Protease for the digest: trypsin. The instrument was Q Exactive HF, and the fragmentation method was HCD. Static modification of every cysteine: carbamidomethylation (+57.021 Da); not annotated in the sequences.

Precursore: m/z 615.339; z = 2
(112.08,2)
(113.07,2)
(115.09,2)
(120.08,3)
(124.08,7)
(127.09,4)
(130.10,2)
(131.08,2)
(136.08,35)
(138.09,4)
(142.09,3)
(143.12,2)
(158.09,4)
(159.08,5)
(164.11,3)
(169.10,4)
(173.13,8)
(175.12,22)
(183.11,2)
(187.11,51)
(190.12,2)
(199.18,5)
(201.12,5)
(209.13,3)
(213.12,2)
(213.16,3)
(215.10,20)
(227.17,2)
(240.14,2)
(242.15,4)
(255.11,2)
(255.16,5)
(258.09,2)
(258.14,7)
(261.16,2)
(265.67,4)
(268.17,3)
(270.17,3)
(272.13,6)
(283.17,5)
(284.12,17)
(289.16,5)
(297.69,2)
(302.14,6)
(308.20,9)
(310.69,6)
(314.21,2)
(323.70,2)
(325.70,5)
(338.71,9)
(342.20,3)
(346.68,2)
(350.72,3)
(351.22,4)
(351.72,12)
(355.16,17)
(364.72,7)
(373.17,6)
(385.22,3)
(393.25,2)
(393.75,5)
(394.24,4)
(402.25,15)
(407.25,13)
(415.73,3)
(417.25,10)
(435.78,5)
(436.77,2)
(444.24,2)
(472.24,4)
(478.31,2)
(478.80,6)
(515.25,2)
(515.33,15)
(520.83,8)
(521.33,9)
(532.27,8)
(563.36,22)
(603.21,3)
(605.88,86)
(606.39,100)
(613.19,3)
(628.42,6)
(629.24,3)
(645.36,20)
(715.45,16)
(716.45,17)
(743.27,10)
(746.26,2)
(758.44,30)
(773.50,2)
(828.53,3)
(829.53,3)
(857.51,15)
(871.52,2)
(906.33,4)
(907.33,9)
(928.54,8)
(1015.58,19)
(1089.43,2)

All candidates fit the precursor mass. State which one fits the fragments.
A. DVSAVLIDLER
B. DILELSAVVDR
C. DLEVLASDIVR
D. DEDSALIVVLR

Select A (DVSAVLIDLER). Match counts for b and y ions: 12 for A, 2 for B, 2 for C and 1 for D.

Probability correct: 99%
Peak labels: [(158.09, "y1-NH3"), (175.12, "y1"), (187.11, "a2"), (215.10, "b2"), (240.14, "internal-VSA-H2O"), (258.14, "internal-VSA"), (284.12, "b3-H2O"), (302.14, "b3"), (342.20, "internal-LID"), (355.16, "b4-H2O"), (373.17, "b4"), (417.25, "y3"), (444.24, "a5"), (472.24, "b5"), (532.27, "y4"), (645.36, "y5"), (758.44, "y6"), (857.51, "y7"), (928.54, "y8"), (1015.58, "y9")]